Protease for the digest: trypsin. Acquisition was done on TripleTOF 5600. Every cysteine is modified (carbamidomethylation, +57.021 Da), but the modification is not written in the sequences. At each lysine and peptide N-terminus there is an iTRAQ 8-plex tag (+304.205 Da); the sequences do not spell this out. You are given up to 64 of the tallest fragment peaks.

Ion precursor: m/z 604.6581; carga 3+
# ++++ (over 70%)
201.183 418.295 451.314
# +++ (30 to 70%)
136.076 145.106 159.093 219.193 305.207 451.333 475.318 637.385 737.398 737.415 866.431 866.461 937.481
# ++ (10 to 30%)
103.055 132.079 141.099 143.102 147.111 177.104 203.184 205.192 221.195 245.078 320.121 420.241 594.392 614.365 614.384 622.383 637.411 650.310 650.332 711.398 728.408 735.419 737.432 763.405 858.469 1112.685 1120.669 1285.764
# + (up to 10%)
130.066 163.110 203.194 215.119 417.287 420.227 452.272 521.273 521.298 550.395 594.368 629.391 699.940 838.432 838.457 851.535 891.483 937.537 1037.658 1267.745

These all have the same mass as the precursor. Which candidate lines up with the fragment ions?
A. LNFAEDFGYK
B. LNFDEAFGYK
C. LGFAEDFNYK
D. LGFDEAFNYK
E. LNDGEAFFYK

D, which is LGFDEAFNYK. In terms of matched b and y ions, the counts are 3 for A, 3 for B, 6 for C, 8 for D and 3 for E.

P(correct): 99%
Labelled peaks:
136.08: Y immonium
320.12: int. GFD
418.30: b1
451.31: y1
475.32: b2
594.39: a3
614.38: y2
622.38: b3
711.40: y3-NH3
737.42: b4
838.46: a5
858.47: y4-NH3
866.46: b5
937.48: b6